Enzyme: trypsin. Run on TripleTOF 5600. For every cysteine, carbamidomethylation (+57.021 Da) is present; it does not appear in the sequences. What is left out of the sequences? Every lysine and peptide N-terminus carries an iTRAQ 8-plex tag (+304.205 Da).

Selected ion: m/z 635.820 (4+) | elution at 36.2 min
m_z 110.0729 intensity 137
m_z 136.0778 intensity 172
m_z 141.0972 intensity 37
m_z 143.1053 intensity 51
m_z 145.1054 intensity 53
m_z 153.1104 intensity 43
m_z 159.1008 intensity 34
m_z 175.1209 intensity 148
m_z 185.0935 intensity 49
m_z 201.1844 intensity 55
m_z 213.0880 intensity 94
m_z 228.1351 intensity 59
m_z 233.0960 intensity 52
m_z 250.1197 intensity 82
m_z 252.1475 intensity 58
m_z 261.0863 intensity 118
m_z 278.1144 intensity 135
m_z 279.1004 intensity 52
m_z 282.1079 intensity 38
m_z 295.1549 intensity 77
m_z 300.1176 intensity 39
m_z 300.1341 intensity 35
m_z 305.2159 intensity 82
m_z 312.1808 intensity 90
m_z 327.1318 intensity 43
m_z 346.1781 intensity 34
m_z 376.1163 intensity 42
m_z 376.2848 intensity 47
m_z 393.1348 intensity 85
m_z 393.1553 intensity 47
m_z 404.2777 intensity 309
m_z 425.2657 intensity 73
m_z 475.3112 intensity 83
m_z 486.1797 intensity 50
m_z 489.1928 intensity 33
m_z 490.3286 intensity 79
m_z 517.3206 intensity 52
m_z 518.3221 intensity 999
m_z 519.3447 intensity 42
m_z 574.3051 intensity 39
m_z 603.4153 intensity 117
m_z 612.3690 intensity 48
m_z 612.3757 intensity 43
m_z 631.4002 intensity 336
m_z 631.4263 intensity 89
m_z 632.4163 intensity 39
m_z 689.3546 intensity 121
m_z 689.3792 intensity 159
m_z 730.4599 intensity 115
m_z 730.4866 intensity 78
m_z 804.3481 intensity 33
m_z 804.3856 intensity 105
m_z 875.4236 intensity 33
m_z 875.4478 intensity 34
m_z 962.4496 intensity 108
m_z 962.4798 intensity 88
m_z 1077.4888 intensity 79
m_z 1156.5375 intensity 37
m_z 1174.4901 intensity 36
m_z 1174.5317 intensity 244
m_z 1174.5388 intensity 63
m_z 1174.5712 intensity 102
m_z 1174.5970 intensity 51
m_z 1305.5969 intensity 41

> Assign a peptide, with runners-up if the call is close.
  VNIVINYDMPDSADTYLHR, probability 0.99

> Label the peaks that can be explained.
175.1209 y1
312.1808 y2
425.2657 y3
689.3792 y5
804.3856 y6
875.4478 y7
962.4798 y8
1077.4888 y9
1174.5388 y10
1305.5969 y11
404.2777 b1
518.3221 b2
631.4002 b3
730.4866 b4
295.1549 y2-NH3
1156.5375 y10-H2O
1174.5712 b18-H2O^2+
376.2848 a1
490.3286 a2
603.4153 a3
185.0935 internal PD-CO
213.0880 internal PD
228.1351 internal NI
250.1197 internal NY-CO
278.1144 internal NY
279.1004 internal YD
110.0729 imm(H)
136.0778 imm(Y)
305.2159 tag ion

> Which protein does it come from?
RNA helicase (Ahy_A02g009950, A0A445EIW8), residues 864 to 882 (shared; other genes: 2).

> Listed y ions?
y1, y2, y3, y5, y6, y7, y8, y9, y10 and y11.